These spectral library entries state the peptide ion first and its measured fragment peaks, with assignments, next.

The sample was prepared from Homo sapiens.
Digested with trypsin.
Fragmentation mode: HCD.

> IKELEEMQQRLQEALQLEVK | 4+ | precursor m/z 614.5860
- 129.102 (100) (y1-H2O)
- 120.081 (43)
- 159.092 (38)
- 501.316 (35)
- 147.113 (34) (y1)
- 102.056 (33) (imm. E)
- 246.181 (31) (y2)
- 136.076 (28)
- 104.053 (25) (imm. M)
- 101.072 (25) (imm. Q)
- 488.309 (23) (y4)
- 130.087 (20) (y1-NH3)
- 243.133 (20)
- 616.368 (20) (y5)
- 215.139 (20)
- 242.150 (19)
- 599.343 (18) (y5-NH3)
- 110.072 (17)
- 729.453 (16) (y6)
- 175.119 (16)
- 600.388 (16)
- 357.214 (15) (y3-H2O)
- 185.165 (14)
- 197.129 (13)
- 242.186 (13) (b2)
- 252.109 (13)
- 130.065 (12)
- 371.229 (12) (b3)
- 742.400 (12) (b6)
- 283.144 (12)
- 225.123 (12)
- 157.134 (12)
- 201.124 (11)
- 828.404 (10)
- 430.278 (10)
- 185.129 (10)
- 371.192 (9) (int(LQE))
- 375.225 (9) (y3)
- 728.423 (9) (y12^2+ iso1)
- 399.224 (9)
- 598.353 (9) (y5-H2O)
- 286.139 (8)
- 783.427 (8)
- 354.164 (8)
- 245.128 (8)
- 727.920 (8) (y12^2+)
- 1056.486 (8)
- 357.068 (8)
- 791.949 (8) (y13^2+)
- 129.066 (8)
- 254.150 (7)
- 328.187 (7)
- 655.362 (7)
- 341.219 (7)
- 643.326 (7) (b10^2+)
- 256.166 (7)
- 914.455 (7)
- 901.480 (7)
- 764.397 (7)
- 317.193 (6)
- 482.263 (6)
- 800.489 (6) (y7)
- 173.129 (6)
- 240.134 (6)
Confidence: near certain